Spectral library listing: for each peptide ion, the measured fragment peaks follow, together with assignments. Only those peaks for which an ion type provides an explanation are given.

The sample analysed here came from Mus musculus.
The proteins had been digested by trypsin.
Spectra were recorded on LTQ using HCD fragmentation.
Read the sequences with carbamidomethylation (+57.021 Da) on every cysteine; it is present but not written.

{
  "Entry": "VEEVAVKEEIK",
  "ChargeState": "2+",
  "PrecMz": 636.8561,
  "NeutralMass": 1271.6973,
  "peaks": [[130.086, 19, "y1-NH3"], [147.112, 28, "y1"], [201.123, 81, "a2"], [229.118, 87, "b2"], [259.091, 16, "internal-EE"], [260.196, 30, "y2"], [300.155, 6, "internal-EVA"], [340.149, 9, "b3-H2O"], [358.160, 65, "b3"], [371.227, 10, "y3-H2O"], [399.222, 7, "internal-EVAV"], [429.199, 10, "internal-EEVA"], [429.232, 7, "a4"], [457.227, 12, "b4"], [458.280, 9, "y8(2+)"], [500.271, 20, "y4-H2O"], [513.793, 13, "y9-H2O(2+)"], [518.280, 17, "y4"], [522.799, 16, "y9(2+)"], [528.265, 14, "b5"], [578.315, 13, "y10-H2O(2+)"], [587.319, 22, "y10(2+)"], [599.338, 8, "a6"], [627.332, 6, "b6"], [646.376, 32, "y5"], [745.444, 38, "y6"], [816.480, 100, "y7"], [915.548, 37, "y8"], [1013.511, 22, "b9"], [1026.580, 14, "y9-H2O"], [1044.591, 66, "y9"], [1173.632, 14, "y10"]]
}
Confidence in the match: firm, 99%

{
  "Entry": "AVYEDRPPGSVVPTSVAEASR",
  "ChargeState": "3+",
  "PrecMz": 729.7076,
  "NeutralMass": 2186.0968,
  "peaks": [[136.076, 13, "Y immonium"], [143.118, 18, "a2"], [171.113, 16, "b2"], [175.119, 4, "y1"], [181.097, 2, "internal-PT-H2O"], [199.107, 6, "internal-PT"], [333.188, 4, "y3"], [334.176, 3, "b3"], [459.237, 21, "y9(2+)"], [462.230, 3, "y4"], [527.751, 4, "b10-H2O(2+)"], [533.266, 10, "y5"], [536.757, 3, "b10(2+)"], [577.285, 2, "b11-H2O(2+)"], [632.336, 6, "y6"], [719.367, 21, "y7"], [734.346, 4, "b6"], [805.434, 3, "y16(2+)"], [820.415, 16, "y8"], [862.947, 5, "y17(2+)"], [899.457, 7, "y9-H2O"], [900.447, 3, "y9-NH3"], [917.467, 100, "y9"], [927.469, 6, "y18(2+)"], [1009.001, 25, "y19(2+)"], [1016.534, 5, "y10"], [1054.492, 5, "b10-H2O"], [1072.508, 12, "b10"], [1143.578, 14, "a11"], [1171.572, 27, "b11"], [1242.649, 14, "a12"], [1270.641, 25, "b12"]]
}
Confidence in the match: firm, 99%